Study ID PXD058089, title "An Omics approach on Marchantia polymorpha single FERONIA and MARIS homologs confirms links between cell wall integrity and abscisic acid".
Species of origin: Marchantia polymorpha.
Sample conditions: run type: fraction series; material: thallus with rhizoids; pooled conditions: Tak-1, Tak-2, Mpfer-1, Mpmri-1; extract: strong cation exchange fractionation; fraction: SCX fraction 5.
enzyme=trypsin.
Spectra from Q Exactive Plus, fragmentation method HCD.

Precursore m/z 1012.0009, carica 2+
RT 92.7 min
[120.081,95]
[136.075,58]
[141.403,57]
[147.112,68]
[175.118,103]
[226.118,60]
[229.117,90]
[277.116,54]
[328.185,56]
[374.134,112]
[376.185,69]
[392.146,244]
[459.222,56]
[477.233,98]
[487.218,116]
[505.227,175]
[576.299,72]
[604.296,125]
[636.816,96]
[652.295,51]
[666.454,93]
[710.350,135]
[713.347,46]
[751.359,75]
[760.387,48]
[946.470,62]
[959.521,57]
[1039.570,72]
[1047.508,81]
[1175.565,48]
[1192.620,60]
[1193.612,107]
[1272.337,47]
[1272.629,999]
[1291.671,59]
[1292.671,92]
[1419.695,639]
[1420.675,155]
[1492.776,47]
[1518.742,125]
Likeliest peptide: EFDLVFPQTWQQESLR 99%
Mods: none
Formula: C93H135N23O28
Calculated monoisotopic mass: 2021.9847 Da
Error: +1.3 ppm
Bond coverage: 10 of 15
Fragment ions:
175.118: y1
760.387: y6
946.470: y7
1047.508: y8
1175.565: y9
1272.629: y10
636.816: y10^2
1419.695: y11
710.350: y11^2
1518.742: y12
277.116: b2
392.146: b3
505.227: b4
604.296: b5
751.359: b6
374.134: b3-18
487.218: b4-18
477.233: a4
576.299: a5
226.118: internal PQ
229.117: internal DL
328.185: internal DLV
376.185: internal FDL
120.081: imm(F)